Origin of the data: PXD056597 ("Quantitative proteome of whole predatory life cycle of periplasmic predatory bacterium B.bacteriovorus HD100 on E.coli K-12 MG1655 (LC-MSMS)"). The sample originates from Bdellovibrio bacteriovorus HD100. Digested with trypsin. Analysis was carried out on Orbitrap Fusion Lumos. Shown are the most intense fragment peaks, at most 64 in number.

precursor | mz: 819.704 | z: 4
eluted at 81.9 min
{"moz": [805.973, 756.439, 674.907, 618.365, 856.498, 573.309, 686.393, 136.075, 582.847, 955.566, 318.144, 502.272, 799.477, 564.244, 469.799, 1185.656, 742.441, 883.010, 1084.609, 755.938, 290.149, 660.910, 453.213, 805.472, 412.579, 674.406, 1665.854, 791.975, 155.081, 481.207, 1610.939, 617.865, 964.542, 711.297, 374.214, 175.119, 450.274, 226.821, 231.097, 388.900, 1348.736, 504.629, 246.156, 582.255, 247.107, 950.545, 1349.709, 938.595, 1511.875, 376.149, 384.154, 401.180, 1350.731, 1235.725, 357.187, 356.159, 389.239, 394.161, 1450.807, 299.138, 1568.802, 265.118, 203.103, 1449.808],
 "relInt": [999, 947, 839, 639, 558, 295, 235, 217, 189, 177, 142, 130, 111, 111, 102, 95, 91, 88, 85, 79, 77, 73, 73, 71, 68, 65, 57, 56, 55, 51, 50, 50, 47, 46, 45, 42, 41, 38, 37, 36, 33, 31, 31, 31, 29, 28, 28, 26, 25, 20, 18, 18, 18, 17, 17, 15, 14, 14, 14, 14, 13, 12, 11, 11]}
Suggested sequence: [TMTpro]-SK[TMTpro]NPEAIYVPGYYTEVGLIAQQAR
Estimated probability: 99%
PTMs: a TMTpro tag on the N-terminus and a TMTpro tag on K2 | Elemental formula: C137[13C]14H237N33[15N]4O43 | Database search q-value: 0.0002 | Source protein: Branched-chain amino acid ABC transporter, amino acid-binding protein (Bd3385, Q6MHZ9) | Neutral mass: 3274.787 Da | Order taken from the database: S1-N3, P4-E5
Fragment annotation:
  136.075 Imm-Y
  155.081 internal PG
  175.119 y1
  203.103 internal TE-CO
  231.097 internal TE
  246.156 y2
  247.107 internal YT-H2O
  265.118 internal YT
  318.144 internal PGY
  357.187 y3-NH3
  374.214 y3
  376.149 internal YTE-H2O
  384.154 internal GYY
  394.161 internal YTE
  469.799 b3^2+
  481.207 internal PGYY
  502.272 y4
  573.309 y5
  582.255 internal PGYYT
  582.847 b5^2+
  618.365 b6^2+
  674.907 b7^2+
  686.393 y6
  711.297 internal PGYYTE
  756.439 b8^2+
  799.477 y7
  805.973 b9^2+
  856.498 y8
  883.010 b11^2+
  938.595 b3
  955.566 y9
  964.542 b12^2+
  1084.609 y10
  1185.656 y11
  1235.725 b6
  1511.875 b8
  1568.802 y14
  1610.939 b9
  1665.854 y15